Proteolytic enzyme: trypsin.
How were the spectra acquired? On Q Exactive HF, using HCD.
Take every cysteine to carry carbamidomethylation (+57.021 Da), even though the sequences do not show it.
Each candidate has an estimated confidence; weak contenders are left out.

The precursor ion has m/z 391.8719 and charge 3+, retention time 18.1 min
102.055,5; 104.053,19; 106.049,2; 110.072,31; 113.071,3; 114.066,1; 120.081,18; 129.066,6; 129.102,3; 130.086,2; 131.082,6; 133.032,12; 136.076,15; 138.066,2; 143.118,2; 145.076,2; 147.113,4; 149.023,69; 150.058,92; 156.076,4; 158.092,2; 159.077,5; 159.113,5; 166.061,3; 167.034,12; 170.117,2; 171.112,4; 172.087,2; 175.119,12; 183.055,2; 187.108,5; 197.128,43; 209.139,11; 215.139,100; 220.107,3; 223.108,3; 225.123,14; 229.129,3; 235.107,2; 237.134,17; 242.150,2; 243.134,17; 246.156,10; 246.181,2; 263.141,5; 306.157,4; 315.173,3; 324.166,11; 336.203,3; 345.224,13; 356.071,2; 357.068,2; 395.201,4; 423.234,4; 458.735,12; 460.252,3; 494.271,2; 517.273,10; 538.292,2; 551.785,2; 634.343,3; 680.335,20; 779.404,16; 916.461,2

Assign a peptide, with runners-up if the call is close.
ASVHVYGDVAR
Probability correct: 99%
Other contenders: none

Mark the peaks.
110.072 = imm H; 680.335 = y6; 779.404 = y7; 136.076 = imm Y; 345.224 = y3; 458.735 = y8++; 175.119 = y1; 324.166 = int(SVH); 517.273 = y5; 246.156 = y2; 131.082 = a2; 159.077 = b2; 306.157 = y8+++; 395.201 = b4; 423.234 = int(SVHV); 460.252 = y4; 229.129 = y2-NH3; 336.203 = int(VHV); 916.461 = y8; 158.092 = y1-NH3; 494.271 = b5; 551.785 = y10++